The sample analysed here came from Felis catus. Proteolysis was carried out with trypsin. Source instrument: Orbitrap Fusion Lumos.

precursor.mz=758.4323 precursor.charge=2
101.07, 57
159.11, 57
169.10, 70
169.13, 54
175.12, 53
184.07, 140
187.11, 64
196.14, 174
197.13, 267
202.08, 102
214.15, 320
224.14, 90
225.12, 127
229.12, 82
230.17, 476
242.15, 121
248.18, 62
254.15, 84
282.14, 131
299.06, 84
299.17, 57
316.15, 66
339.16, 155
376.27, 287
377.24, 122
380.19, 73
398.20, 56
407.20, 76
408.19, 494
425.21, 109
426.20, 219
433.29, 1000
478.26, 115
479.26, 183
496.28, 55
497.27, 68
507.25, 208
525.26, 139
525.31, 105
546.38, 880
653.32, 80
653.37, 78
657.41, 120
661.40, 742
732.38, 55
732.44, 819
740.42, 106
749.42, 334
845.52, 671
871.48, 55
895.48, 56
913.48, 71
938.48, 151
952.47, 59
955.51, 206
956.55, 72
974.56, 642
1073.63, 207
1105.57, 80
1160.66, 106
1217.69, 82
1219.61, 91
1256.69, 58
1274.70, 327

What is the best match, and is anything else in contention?
QLGGSVELADIGK(+229.16) [confident, 99%]

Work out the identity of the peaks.
376.27  y1
433.29  y2
546.38  y3
661.40  y4
732.44  y5
845.52  y6
974.56  y7
1073.63  y8
1160.66  y9
1217.69  y10
1274.70  y11
242.15  b2
299.17  b3
956.55  y7-18
1256.69  y11-18
224.14  b2-18
225.12  b2-17
282.14  b3-17
339.16  b4-17
425.21  b5-18
426.20  b5-17
525.26  b6-17
653.32  b7-18
952.47  b10-18
101.07  a1
214.15  a2
749.42  precursor-18(2+)
159.11  int SV-28
169.10  int SV-18
184.07  int GGS-18
187.11  int SV
202.08  int GGS
229.12  int VE
316.15  int SVE
230.17  cleaved tag

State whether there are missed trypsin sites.
No, none.

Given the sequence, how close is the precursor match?
Calculated m/z: 758.4326; error: -0.4 ppm.

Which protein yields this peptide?
Cytosolic non-specific dipeptidase (CNDP2, A0ABI7X4T6), residues 54 to 66.